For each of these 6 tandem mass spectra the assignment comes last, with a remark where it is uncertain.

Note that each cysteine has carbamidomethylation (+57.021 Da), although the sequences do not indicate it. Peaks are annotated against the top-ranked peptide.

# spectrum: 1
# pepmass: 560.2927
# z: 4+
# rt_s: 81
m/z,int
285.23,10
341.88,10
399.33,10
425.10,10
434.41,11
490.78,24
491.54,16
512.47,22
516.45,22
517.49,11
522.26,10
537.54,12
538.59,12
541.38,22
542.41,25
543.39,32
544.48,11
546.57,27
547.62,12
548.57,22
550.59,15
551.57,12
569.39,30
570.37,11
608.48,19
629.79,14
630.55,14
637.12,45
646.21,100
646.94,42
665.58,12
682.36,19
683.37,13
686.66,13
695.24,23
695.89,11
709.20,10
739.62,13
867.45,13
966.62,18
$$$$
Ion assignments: 399.33 [y3]; 512.47 [y4]; 569.39 [y5]; 682.36 [y6]; 341.88 [y6++]; 637.12 [y11++]; 686.66 [y12++]; 646.21 [y18+++]; 867.45 [b8]; 434.41 [b8++]; 966.62 [b9]; 629.79 [b11++]; 285.23 [b2-H2O or y5++]; 570.37 [y5 13C]
Putative IDs:
  [Acetyl]-LFLGHGAEVYEGQIIGIHSR	more likely than not

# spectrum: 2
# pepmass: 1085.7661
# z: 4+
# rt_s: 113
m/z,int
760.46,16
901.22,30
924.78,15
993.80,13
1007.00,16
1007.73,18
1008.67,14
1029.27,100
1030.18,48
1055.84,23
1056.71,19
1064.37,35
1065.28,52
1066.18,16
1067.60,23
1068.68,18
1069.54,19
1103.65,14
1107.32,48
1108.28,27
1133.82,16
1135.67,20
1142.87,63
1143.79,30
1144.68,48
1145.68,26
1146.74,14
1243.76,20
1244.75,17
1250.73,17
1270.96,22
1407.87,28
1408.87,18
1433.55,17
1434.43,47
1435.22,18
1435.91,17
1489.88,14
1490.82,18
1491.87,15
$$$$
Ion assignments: no ion series assigned
Putative IDs: no reliable match

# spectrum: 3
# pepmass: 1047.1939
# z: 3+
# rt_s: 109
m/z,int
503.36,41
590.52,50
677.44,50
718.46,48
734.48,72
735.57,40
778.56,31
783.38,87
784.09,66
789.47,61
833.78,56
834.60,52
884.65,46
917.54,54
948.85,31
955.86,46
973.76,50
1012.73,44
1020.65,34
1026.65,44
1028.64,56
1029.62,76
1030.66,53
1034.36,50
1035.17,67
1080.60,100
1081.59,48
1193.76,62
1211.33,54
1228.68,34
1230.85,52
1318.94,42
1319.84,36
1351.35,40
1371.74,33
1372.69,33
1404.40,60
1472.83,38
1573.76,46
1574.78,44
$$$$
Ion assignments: 503.36 [y5]; 590.52 [y6]; 718.46 [y7]; 789.47 [y8]; 917.54 [y9]; 1080.60 [y10]; 1193.76 [y11]; 783.38 [y14++]; 884.65 [y16++]; 948.85 [y17++]; 1404.40 [b25++]; 1081.59 [y10 13C]
Putative IDs:
  ELGSKEPFQ[Deamidated]LLETTPQFIYQAQSGLTGR	about even
  ELGSKEPFQLLETTPQFIYQAQSGLTGR picked at isotope +1	less likely
  ELGSKEPFQLLETTPQ[Deamidated]FIYQAQSGLTGR	less likely

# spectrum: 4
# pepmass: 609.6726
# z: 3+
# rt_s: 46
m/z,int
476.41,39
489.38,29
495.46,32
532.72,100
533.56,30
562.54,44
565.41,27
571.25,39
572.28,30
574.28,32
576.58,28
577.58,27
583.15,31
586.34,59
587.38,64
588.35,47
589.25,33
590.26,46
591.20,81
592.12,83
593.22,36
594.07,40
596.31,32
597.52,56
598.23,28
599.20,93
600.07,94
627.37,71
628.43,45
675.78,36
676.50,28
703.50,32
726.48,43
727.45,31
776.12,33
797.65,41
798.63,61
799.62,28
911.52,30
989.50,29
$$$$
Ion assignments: 476.41 [y4]; 703.50 [y6]; 989.50 [y9]; 495.46 [y9++]; 562.54 [b12++]; 675.78 [b14++]; 776.12 [b16++]; 489.38 [b11-H2O++]
Putative IDs:
  KPAATTAPVTGQVQSLTR picked at isotope +1	more likely than not

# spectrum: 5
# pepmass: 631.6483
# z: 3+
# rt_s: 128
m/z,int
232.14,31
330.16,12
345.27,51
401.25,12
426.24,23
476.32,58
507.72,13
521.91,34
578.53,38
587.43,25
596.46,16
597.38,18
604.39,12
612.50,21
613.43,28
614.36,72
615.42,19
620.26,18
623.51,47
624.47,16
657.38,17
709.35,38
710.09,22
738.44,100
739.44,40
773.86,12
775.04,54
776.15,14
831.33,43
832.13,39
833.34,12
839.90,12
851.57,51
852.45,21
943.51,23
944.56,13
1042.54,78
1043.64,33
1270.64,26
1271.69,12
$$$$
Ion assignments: 232.14 [y2]; 345.27 [y3]; 476.32 [y4]; 623.51 [y5]; 738.44 [y6]; 851.57 [y7]; 426.24 [y7++]; 839.90 [y15++]; 330.16 [b3]; 401.25 [b4]; 614.36 [b6]; 943.51 [b9]; 1042.54 [b10]; 521.91 [b10++]; 578.53 [b11++]; 1270.64 [b12]; 709.35 [b13++]; 775.04 [b14++]; 831.33 [b15++]; 597.38 [b6-NH3]; 615.42 [b6 13C]; 624.47 [y5 13C]; 739.44 [y6 13C]; 852.45 [y7 13C]; 944.56 [b9 13C]; 1043.64 [b10 13C]; 1271.69 [b12 13C]
Putative IDs:
  LTN[Deamidated]ANVVDDVIDFMLGR	highly likely
  LTNAN[Deamidated]VVDDVIDFMLGR	less likely
These differ only in where the modification sits.

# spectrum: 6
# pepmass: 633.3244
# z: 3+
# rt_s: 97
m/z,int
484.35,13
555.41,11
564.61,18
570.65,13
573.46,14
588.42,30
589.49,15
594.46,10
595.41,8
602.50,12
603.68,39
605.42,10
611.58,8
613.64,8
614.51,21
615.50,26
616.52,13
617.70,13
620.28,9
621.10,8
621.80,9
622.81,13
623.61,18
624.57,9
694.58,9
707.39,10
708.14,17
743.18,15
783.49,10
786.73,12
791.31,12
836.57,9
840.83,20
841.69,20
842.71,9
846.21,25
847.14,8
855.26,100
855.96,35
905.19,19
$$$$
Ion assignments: 484.35 [y5]; 555.41 [y6]; 783.49 [y8]; 615.50 [b11++]; 707.39 [b13++]; 743.18 [b14++]; 786.73 [b15++]; 855.26 [b16++]
Putative IDs:
  LLNSEEMALLDIAASHVA picked at isotope +1	less likely
  LLN[Deamidated]SEEMALLDIAASHVA	less likely
A deamidated peptide is hard to tell from a heavier isotope of the unmodified one.

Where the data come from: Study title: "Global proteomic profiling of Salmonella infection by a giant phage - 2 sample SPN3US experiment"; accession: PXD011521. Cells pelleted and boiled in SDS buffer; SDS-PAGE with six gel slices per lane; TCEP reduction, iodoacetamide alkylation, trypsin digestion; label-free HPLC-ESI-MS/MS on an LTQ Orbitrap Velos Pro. Digestion was done with trypsin. These spectra were measured on LTQ Orbitrap Velos. Fragment masses are of low resolution, good to about 0.5 m/z.